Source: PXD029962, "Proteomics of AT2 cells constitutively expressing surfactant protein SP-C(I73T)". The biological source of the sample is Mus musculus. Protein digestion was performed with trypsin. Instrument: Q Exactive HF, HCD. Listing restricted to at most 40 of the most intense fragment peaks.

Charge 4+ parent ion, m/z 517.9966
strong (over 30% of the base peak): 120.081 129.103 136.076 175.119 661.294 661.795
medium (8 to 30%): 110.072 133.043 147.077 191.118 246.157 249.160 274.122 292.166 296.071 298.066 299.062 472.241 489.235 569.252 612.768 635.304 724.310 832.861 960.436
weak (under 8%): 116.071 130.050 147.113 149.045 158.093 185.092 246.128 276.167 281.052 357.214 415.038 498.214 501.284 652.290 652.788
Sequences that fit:
1. IYKLDDPSC[+57.0215]PRPEC[+57.0215]YR: confident
Chemical formula: C89H137N25O28S2
Intensity explained: 49%
Taxon: Mus musculus
Stretches of unproven order: I1-K3, L4-D6, P10-R11, P12-E13, C14-Y15
Peak labels: {"imm(C(cam))": 133.043, "imm(Y)": 136.076, "y1-NH3": 158.093, "y1": 175.119, "a2": 249.160, "int KLD": 357.214, "int KLDD": 472.241, "y7^2": 489.235, "y3": 498.214, "y8^2": 569.252, "y9^2": 612.768, "y10-H2O^2": 652.290, "y10-H2O^2 isotope": 652.788, "y10^2": 661.294, "y10^2 isotope": 661.795, "y5": 724.310, "y13^2": 832.861, "y7-NH3": 960.436}